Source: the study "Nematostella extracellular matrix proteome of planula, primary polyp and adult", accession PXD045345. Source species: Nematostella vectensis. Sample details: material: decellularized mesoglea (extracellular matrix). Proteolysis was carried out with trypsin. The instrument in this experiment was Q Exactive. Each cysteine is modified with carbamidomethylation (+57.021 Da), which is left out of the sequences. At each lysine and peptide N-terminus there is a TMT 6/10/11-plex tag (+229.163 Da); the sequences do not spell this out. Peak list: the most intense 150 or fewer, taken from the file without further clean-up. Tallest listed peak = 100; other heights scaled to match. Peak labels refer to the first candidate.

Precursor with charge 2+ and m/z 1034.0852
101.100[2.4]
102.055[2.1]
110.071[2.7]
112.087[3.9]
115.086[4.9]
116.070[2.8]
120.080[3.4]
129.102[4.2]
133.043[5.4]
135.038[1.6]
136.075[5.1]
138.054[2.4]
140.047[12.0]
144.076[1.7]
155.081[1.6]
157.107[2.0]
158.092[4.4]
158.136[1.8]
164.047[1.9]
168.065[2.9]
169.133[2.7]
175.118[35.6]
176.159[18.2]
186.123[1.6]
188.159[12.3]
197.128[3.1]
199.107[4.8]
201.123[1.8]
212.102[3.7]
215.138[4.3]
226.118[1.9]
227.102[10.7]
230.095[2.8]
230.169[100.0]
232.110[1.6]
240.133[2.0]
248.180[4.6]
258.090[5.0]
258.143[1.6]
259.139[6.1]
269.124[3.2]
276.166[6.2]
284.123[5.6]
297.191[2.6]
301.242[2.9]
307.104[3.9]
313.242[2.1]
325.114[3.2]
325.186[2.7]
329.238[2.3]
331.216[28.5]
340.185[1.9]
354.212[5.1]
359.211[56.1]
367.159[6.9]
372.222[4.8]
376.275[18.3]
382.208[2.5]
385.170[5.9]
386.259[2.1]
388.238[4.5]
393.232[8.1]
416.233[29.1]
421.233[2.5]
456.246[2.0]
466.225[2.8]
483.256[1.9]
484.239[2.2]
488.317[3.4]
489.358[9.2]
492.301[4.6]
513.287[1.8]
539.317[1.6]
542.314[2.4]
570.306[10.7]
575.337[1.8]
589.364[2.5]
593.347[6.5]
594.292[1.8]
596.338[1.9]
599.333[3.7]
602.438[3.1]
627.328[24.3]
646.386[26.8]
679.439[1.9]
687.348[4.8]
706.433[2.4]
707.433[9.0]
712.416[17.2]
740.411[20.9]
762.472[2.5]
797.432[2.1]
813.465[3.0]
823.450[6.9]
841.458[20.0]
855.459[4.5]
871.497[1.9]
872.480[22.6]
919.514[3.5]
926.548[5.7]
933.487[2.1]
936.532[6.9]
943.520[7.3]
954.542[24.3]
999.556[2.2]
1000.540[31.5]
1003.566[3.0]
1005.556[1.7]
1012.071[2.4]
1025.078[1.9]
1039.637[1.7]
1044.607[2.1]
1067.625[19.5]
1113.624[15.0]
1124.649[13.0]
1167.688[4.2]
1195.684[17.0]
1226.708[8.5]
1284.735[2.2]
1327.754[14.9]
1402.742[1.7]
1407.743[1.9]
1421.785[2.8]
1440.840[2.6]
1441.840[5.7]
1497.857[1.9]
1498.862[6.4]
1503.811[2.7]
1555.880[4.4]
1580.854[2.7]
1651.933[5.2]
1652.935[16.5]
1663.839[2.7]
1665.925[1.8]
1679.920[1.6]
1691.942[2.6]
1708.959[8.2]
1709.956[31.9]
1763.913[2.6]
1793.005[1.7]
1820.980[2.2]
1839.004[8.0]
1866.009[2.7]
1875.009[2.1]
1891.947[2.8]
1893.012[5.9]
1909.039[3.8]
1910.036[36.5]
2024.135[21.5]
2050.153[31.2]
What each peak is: imm(E) at 102.06; imm(R-NH3) at 112.09; int GP at 155.08; y_1-H2O+ at 157.11; y_1-NH3+ at 158.09; y_1+ at 175.12; int IT-H2O at 197.13; int PQ(+0.98)-CO at 199.11; int TV at 201.12; int GPG at 212.10; int IT at 215.14; int GAP at 226.12; int PQ(+0.98) at 227.10; tag ion at 230.17; int GTV-H2O at 240.13; int GTV at 258.14; y_2-NH3+ at 259.14; int GPGG at 269.12; y_2+ at 276.17; int PQ(+0.98)G at 284.12; int PGGI at 325.19; a_1+ at 331.22; b_1+ at 359.21; y_3-NH3+ at 372.22; int PQ(+0.98)GT at 385.17; a_2+ at 388.24; b_2+ at 416.23; int PQ(+0.98)GTV at 484.24; y_4+ at 488.32; b_3+ at 513.29; int PGGITL at 539.32; a_4+ at 542.31; b_4+ at 570.31; y_5+ at 589.36; a_5+ at 599.33; b_5+ at 627.33; y_6+ at 646.39; y_14-NH3++ at 712.42; b_6+ at 740.41; a_7+ at 813.47; b_7-H2O+ at 823.45; b_7+ at 841.46; y_8-NH3+ at 855.46; y_8+ at 872.48; a_8+ at 926.55; b_8-H2O+ at 936.53; y_9+ at 943.52; b_8+ at 954.54; y_10+ at 1000.54; precursor-H2O++ at 1025.08; a_9+ at 1039.64; b_9+ at 1067.63; y_11+ at 1113.62; b_10+ at 1124.65; a_11+ at 1167.69; b_11+ at 1195.68; y_12+ at 1226.71; y_13+ at 1327.75; b_13+ at 1421.79; y_14+ at 1440.84; y_15+ at 1497.86; y_17+ at 1651.93; y_18+ at 1708.96
Peptide call: EGPGGITLIGAPQ(+0.98)GTVLTR
Conf.: firm
PTMs: deamidation on Q13
Molecular formula: C88[13C]4H156N23[15N]O29
Calculated mass: 2066.1575 Da
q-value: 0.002